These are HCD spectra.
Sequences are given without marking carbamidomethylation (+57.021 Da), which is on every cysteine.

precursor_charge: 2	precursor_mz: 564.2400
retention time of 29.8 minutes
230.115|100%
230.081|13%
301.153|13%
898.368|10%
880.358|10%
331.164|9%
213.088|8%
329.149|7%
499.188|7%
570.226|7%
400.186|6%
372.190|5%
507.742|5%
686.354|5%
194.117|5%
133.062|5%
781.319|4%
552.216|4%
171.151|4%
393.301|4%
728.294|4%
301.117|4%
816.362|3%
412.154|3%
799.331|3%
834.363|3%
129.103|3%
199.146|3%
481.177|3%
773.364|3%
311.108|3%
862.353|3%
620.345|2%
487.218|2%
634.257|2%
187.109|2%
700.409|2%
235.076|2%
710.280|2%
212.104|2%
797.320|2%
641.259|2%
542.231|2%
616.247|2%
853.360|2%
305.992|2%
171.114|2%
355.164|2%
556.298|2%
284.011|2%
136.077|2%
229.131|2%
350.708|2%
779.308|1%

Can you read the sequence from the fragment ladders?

The 2+ precursor ion, m/z 564.2400, has neutral mass 1126.465 Da.

y series (read from the C-terminus; start 19.018, water plus a proton):
y1 133.062: +114.044 = N
y2 230.115: +97.053 = P
y3 331.164: +101.049 = T
y5 641.259: +310.095 = a gap consistent with M(+15.99) + Y
y6 728.294: +87.035 = S
y7 799.331: +71.037 = A
MH+ minus the last y ion: 328.14 = an unread stretch

From the N-terminus, the b series, with one proton (1.007) as its origin:
b? 230.081: +229.074 = a gap consistent with D + N
b? 329.149: +99.068 = V
b? 400.186: +71.037 = A
b? 487.218: +87.032 = S
b? 634.257: +147.039 = M(+15.99)
b? 797.320: +163.063 = Y
b? 898.368: +101.048 = T
Taking water and the last b ion from MH+ leaves 211.09 = a gap consistent with N + P

Sequence with mass gaps: [gap 229.074]VASM(ox)YTPN.

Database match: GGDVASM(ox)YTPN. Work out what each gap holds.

Gap 229.074 -> GGD (229.070)
Its calculated mass is 1126.460 Da, and the precursor gives 1126.465.

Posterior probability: 99%
Identified fragments: 133.062 y1, 230.115 y2, 331.164 y3, 641.259 y5, 728.294 y6, 799.331 y7, 230.081 b3, 329.149 b4, 400.186 b5, 487.218 b6, 634.257 b7, 797.320 b8, 898.368 b9, 212.104 y2-H2O, 213.088 y2-NH3, 781.319 y7-H2O, 616.247 b7-H2O, 779.308 b8-H2O, 880.358 b9-H2O, 301.153 a4, 372.190 a5, 171.114 int VA, 235.076 int SM(ox), 311.108 int M(ox)Y, 412.154 int M(ox)YT, 499.188 int SM(ox)YT, 136.077 imm(Y)